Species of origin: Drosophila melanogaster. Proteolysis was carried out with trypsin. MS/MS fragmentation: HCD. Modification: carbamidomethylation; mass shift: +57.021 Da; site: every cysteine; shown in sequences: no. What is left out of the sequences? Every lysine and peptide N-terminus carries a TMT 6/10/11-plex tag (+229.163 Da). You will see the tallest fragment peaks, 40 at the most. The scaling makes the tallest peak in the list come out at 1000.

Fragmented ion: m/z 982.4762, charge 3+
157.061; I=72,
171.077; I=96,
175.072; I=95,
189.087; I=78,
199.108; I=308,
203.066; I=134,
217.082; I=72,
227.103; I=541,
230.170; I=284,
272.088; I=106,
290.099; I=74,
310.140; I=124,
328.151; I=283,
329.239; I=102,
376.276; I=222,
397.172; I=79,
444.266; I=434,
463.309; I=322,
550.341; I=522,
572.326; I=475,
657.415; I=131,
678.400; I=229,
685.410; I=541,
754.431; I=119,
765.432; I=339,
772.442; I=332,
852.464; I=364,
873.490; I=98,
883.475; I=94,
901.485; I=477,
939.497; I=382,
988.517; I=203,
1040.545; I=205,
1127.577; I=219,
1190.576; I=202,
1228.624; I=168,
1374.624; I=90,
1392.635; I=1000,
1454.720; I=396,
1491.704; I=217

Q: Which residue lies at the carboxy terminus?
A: That is lysine (K).

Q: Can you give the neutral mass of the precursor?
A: That works out to 2944.407 Da: (m/z − 1.00728) × 3.

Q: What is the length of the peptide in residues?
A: A total of 24 residues.

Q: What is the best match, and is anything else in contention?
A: VDQLSESSDSDVPETSTSSSQSSK
Match confidence: near certain, 99%

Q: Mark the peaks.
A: SS-H2O internal at 157.061 | TS-H2O internal at 171.077 | SS internal at 175.072 | TS internal at 189.087 | PE-CO internal at 199.108 | SD internal at 203.066 | SE internal at 217.082 | PE internal at 227.103 | whole tag at 230.170 | SSD-H2O internal at 272.088 | SSD internal at 290.099 | PET-H2O internal at 310.140 | PET internal at 328.151 | b1 at 329.239 | y1 at 376.276 | b2 at 444.266 | y2 at 463.309 | y3 at 550.341 | b3 at 572.326 | a4 at 657.415 | y4 at 678.400 | b4 at 685.410 | b5-H2O at 754.431 | y5 at 765.432 | b5 at 772.442 | y6 at 852.464 | a6 at 873.490 | b6-H2O at 883.475 | b6 at 901.485 | y7 at 939.497 | b7 at 988.517 | y8 at 1040.545 | y9 at 1127.577 | b9 at 1190.576 | y10 at 1228.624 | b11-H2O at 1374.624 | b11 at 1392.635 | y12 at 1454.720 | b12 at 1491.704

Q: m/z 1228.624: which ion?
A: Peak at m/z 1228.624, assigned y10: the last 10 residues (TSTSSSQSSK), charge 1+.